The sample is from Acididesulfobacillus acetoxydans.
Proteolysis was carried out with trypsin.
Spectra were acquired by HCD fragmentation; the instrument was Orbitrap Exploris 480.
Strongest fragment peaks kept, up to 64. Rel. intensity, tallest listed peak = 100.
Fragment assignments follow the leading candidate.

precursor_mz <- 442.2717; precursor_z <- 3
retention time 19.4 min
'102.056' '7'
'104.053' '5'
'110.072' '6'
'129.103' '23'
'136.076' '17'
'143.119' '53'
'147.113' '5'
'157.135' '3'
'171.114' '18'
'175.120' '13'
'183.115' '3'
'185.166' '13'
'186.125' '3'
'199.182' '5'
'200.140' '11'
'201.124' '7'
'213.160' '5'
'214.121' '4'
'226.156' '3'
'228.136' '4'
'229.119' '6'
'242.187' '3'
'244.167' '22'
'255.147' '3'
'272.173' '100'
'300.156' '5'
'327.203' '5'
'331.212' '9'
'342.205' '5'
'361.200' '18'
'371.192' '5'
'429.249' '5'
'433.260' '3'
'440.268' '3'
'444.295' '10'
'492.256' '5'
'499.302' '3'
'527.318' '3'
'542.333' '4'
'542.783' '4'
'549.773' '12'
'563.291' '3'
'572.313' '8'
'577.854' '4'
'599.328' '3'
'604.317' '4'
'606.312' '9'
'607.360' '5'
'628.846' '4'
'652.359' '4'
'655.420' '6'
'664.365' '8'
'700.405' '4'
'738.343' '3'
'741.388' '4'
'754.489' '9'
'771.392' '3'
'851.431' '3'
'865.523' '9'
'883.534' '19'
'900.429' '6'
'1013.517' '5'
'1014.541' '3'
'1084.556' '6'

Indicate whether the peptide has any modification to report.
No.

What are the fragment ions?
  102.056 immonium E
  143.119 a2
  171.114 b2
  175.120 y1
  255.147 y2-NH3
  272.173 y2
  300.156 b3
  342.205 int LEV
  429.249 int KGKD
  527.318 b10²⁺
  572.313 y5
  577.854 y10²⁺
  700.405 y6

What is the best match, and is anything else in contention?
GLEVLLKGKDPR (confidence 99%)

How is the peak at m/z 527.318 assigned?
m/z 527.318 is due to b10²⁺, that is, the first 10 residues (GLEVLLKGKD), charge 2+.

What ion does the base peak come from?
It is y2 at m/z 272.173: the last 2 residues (PR), charge 1+.

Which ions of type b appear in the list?
b2, b3 and b10.

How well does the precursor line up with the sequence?
The theoretical value, m/z 442.2698, yields a relative error of +4.4 ppm.